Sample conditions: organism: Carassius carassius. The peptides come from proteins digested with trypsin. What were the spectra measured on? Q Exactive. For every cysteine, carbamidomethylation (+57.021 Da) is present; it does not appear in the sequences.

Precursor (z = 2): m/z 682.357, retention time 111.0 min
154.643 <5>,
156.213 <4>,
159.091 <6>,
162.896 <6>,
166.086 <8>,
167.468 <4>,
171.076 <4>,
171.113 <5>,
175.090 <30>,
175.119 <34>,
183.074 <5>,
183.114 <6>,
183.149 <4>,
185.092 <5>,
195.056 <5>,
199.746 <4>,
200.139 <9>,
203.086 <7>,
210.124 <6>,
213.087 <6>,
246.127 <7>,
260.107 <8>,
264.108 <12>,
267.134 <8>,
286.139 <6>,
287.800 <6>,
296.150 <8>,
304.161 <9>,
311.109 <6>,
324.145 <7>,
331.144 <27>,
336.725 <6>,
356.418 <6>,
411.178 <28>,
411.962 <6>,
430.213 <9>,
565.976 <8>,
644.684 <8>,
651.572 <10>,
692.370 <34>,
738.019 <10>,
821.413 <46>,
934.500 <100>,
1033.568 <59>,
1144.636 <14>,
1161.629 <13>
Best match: AMQVIEQFLER (confident, 99%)
PTMs: none; Intensity explained: 60%; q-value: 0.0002; Neutral mass: 1362.699 Da; Order not shown by the fragments: A1-M2, Q7-L9
Identified fragments: 175.090 = a2, 175.119 = y1, 203.086 = b2, 260.107 = int. MQ, 304.161 = y2, 331.144 = b3, 430.213 = b4, 692.370 = y5, 821.413 = y6, 934.500 = y7, 1033.568 = y8, 1161.629 = y9